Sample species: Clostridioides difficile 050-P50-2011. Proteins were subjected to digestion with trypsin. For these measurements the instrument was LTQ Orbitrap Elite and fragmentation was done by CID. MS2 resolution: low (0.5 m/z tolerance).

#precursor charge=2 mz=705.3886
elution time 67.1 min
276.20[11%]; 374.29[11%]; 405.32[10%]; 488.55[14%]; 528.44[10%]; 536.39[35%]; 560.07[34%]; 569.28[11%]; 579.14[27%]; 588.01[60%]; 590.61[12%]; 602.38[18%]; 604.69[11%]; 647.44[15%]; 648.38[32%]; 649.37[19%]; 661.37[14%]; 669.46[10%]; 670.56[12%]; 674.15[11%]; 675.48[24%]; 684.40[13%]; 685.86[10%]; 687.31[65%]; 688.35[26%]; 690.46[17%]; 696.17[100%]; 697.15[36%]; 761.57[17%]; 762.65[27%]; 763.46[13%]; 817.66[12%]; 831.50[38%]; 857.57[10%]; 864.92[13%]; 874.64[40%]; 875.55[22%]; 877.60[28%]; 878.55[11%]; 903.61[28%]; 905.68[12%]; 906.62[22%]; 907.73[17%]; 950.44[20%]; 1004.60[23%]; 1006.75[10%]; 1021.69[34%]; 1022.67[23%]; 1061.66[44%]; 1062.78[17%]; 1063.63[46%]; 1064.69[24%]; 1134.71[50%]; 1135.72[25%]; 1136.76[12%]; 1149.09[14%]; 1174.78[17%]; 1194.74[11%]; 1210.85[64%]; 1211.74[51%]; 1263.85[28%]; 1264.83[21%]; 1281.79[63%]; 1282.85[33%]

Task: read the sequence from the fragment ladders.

The precursor m/z of 705.3886 at charge 2+ translates to a neutral mass of 1408.763 Da.

y ladder from the C-terminus, baseline water + proton = 19.018:
y2 276.20: +257.18 = tentatively A + W, or E + K/Q, or R + T, order unknown
y4 536.39: +260.19 = tentatively E + M, or F + L/I, or L/I + M(+15.99), or P + Y, order unknown
y6 762.65: +226.26 = tentatively E + P, or L/I + L/I, order unknown
y7 877.60: +114.95 = D
y8 1006.75: +129.15 = E
y9 1063.63: +56.88 = G
y10 1210.85: +147.22 = F
y11 1281.79: +70.94 = A
What is left from the last y ion to MH+: 127.98 = K/Q

In the b series, reading runs from the N-terminus and begins at a proton (1.007):
b(n) 648.38: +647.37 = unidentified residues
b(n) 761.57: +113.19 = L/I
b(n) 874.64: +113.07 = L/I
b(n) 1021.69: +147.05 = F
b(n) 1134.71: +113.02 = L/I
b(n) 1263.85: +129.14 = E
MH+ minus water minus the last b ion: 127.91 = K/Q

Matched to KAFGEDIIFIEK, 1408.760 Da calc. The steps do not tell L from I or K from Q, so the letters chosen there are not shown by the ladders.

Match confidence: almost certain, 99%
Assigned peaks: 276.20 (y2); 536.39 (y4); 648.38 (b6); 696.17 (precursor-H2O 2+); 761.57 (b7); 762.65 (y6); 763.46 (y6 13C); 857.57 (b8-NH3); 874.64 (b8); 875.55 (b8 13C); 877.60 (y7); 878.55 (y7 13C); 1004.60 (b9-NH3); 1006.75 (y8); 1021.69 (b9); 1022.67 (b9 13C); 1063.63 (y9); 1064.69 (y9 13C); 1134.71 (b10); 1135.72 (b10 13C); 1210.85 (y10); 1211.74 (y10 13C); 1263.85 (b11); 1264.83 (b11 13C); 1281.79 (y11); 1282.85 (y11 13C)